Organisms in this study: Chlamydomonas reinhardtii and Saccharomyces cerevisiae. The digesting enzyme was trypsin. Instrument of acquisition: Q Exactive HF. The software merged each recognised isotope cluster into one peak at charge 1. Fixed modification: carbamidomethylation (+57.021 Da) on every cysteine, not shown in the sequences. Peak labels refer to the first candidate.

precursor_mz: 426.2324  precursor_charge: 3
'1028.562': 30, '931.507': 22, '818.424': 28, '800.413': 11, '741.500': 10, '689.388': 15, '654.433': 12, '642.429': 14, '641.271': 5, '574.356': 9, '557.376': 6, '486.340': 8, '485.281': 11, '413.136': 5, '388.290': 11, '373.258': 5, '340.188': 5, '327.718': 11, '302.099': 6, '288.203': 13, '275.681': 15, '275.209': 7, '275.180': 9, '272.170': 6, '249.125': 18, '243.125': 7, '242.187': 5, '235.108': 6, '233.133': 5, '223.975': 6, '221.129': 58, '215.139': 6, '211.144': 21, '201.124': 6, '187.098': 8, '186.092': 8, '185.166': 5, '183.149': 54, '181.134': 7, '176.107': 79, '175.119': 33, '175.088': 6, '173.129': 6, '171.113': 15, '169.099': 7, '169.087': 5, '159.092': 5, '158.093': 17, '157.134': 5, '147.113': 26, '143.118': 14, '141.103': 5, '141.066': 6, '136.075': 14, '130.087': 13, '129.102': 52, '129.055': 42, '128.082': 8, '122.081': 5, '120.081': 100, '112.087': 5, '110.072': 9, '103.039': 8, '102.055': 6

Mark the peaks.
120.081,immonium F
221.129,a2
129.102,y1-H2O
1028.562,y9
818.424,y7
147.113,y1
931.507,y8
249.125,b2
689.388,y6
130.087,y1-NH3
800.413,y7-H2O
388.290,y3
574.356,y5
275.209,y2
302.099,int. EDG
102.055,immonium E
340.188,int. PLE

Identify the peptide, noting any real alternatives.
FTPLEDGELKK
Estimated probability: 99%
Also possible: nothing close

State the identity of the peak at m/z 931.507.
m/z 931.507 is labelled y8, which refers to the last 8 residues (LEDGELKK), charge 1+.